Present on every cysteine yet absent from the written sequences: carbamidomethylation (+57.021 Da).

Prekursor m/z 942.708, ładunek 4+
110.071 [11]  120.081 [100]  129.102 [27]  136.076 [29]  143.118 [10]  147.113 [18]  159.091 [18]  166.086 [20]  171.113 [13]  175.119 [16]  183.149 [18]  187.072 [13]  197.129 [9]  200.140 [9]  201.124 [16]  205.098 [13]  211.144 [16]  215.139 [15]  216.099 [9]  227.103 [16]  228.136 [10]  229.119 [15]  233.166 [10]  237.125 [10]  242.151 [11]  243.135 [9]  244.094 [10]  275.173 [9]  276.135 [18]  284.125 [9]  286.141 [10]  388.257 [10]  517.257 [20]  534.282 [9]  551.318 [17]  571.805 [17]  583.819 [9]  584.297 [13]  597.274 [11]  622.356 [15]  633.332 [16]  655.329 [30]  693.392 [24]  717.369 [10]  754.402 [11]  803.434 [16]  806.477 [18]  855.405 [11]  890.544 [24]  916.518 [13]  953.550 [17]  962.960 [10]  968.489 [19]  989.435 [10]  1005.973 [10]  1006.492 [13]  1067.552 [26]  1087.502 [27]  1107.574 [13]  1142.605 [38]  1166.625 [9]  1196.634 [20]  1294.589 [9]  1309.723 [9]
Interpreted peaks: F immonium 120.081, Y immonium 136.076, y20(2+) 1087.502, b9 1067.552, y4 517.257, b8 968.489, y1 175.119, y10 1107.574, b7 855.405, H immonium 110.071, y19(2+) 1005.973, internal VAD 286.141, y6 717.369, b9(2+) 534.282, b10 1166.625, b10(2+) 583.819
Putative IDs:
1. FVQDHDLIVVADEIYSDLSYGGSHTAFASLPNMR, probability 0.90
Molecular formula: C168H251N43O54S | Bond coverage: 10 of 33 | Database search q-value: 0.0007 | Neutral mass: 3766.803 Da | Residues whose order the peaks leave open: F1-L7, A11-I14, S16-H24, T25-A28, S29-L30, P31-M33

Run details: The peptides result from digestion with trypsin. How were the spectra acquired? On Orbitrap Exploris 480, using HCD.